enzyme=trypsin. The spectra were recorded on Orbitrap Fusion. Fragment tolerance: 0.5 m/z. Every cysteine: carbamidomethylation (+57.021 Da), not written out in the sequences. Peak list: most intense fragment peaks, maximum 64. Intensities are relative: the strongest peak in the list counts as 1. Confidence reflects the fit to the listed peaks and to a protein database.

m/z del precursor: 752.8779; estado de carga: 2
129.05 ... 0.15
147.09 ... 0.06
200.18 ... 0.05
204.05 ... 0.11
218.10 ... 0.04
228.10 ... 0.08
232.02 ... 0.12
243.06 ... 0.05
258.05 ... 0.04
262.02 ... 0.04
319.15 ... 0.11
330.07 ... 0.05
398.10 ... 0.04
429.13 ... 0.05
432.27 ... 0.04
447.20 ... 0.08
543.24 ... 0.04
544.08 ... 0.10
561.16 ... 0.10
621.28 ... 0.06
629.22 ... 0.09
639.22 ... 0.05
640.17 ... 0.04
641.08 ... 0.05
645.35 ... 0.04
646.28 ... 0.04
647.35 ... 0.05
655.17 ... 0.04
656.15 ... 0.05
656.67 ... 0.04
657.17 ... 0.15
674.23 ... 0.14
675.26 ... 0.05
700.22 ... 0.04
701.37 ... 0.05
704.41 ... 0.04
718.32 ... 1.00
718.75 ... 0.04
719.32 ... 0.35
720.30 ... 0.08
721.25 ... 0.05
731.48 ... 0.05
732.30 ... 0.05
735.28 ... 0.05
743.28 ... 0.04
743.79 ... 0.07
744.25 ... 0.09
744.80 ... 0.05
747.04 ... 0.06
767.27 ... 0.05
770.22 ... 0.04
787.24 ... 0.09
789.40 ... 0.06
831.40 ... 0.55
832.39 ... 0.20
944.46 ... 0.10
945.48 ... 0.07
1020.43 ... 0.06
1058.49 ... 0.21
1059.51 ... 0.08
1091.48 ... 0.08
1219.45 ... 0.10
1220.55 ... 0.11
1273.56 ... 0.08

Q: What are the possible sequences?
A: CASQNIIPSSTGAAK (confidence 99%)

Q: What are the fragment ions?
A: 718.32 = y8, 831.40 = y9, 1058.49 = y11 or b10, 832.39 = y9 M+1, 657.17 = b6-NH3, 129.05 = y1-H2O, 674.23 = b6, 232.02 = b2, 319.15 = b3, 204.05 = a2, 561.16 = b5, 544.08 = b5-NH3, 944.46 = y10, 787.24 = b7, 1273.56 = y13, 743.79 = precursor-H2O²⁺, 945.48 = y10 M+1, 621.28 = y7, 147.09 = y1, 701.37 = y8-NH3, 656.15 = b6-H2O, 200.18 = y2-H2O, 675.26 = b6 M+1, 429.13 = b4-H2O, 770.22 = b7-NH3, 700.22 = y8-H2O, 218.10 = y2, 543.24 = b5-H2O

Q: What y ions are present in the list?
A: y1, y2, y7, y8, y9, y10 and y13.

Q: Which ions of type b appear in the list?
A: b2, b3, b5, b6 and b7.